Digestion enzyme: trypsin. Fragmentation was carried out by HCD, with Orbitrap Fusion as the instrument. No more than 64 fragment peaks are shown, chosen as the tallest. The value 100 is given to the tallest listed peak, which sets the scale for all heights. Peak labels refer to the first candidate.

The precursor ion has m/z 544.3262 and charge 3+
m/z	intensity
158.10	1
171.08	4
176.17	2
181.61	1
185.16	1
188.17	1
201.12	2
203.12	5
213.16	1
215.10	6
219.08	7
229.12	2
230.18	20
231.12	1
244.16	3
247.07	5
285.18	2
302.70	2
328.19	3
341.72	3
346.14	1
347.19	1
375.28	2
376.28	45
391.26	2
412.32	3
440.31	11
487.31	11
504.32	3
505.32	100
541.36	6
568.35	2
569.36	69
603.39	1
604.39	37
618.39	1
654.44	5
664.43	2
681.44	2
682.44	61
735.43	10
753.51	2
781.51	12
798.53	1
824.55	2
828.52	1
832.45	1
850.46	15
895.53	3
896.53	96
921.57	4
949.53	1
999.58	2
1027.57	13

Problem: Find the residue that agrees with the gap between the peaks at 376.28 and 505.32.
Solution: A difference of 129.04 is observed; it matches glutamate (E), residue mass 129.04.

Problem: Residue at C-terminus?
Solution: Lysine, K.

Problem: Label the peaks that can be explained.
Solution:
y1 +K[TMT6plex]: 376.28
y2 +E: 505.32
y3 +V: 604.39
y3 2+: 302.70
y4 +M: 735.43
y5 +D: 850.46
y6 +V: 949.53
b2 +[TMT6plex]-PL: 440.31
b3 +E: 569.36
b4 +L: 682.44
b5 +V: 781.51
b6 +D: 896.53
b7 +M: 1027.57
y2-H2O: 487.31
y2-H2O 2+: 244.16
y5-H2O: 832.45
b4-H2O: 664.43
a2: 412.32
a3: 541.36
a4: 654.44
a5: 753.51
a7: 999.58
internal LV-CO: 185.16
internal VE-CO: 201.12
internal MV-CO: 203.12
internal LV: 213.16
internal VD: 215.10
internal DM-CO: 219.08
internal VE: 229.12
internal MV: 231.12
internal DM: 247.07
internal LVD: 328.19
internal VDM: 346.14

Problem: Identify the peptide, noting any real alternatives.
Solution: [TMT6plex]-PLELVDMVEK[TMT6plex]
Confidence: confident, 99%